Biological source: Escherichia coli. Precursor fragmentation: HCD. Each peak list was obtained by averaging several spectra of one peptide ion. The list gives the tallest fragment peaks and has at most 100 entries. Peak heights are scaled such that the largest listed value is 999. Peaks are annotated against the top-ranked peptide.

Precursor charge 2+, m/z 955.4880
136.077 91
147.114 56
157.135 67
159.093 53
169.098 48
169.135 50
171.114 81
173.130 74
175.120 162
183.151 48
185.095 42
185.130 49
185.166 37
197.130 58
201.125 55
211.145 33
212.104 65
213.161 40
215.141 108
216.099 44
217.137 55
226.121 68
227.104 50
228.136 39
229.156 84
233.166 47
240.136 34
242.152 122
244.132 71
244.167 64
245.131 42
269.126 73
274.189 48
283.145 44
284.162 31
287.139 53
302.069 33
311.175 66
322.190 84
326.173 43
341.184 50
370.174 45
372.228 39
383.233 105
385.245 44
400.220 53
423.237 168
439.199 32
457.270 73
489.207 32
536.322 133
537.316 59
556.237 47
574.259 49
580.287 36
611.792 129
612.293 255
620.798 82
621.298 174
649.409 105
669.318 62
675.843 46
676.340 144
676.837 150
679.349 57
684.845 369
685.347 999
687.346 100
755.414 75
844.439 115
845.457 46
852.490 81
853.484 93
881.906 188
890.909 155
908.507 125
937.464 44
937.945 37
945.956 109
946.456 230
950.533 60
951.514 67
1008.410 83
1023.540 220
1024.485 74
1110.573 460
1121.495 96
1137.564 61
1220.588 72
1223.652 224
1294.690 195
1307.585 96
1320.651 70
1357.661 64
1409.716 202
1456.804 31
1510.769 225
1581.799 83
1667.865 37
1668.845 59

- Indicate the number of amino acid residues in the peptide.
  It contains 18 residues.

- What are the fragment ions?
  175.120 → y1 +R
322.190 → y2 +F
423.237 → y3 +T
536.322 → y4 +I
649.409 → y5 +L
908.507 → y7 +QM
1023.540 → y8 +D
1110.573 → y9 +S
1223.652 → y10 +L
1294.690 → y11 +A
1409.716 → y12 +D
1510.769 → y13 +T
1581.799 → y14 +A
1668.845 → y15 +S
171.114 → b2 +IG
242.152 → b3 +A
400.220 → b5 +SA
311.175 → b4-H2O
669.318 → b8-H2O
372.228 → a5
216.099 → internal GAS
287.139 → internal GASA
537.316 → y4 iso1

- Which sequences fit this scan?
  IGASATDALSDQMLITFR - very strong, 99%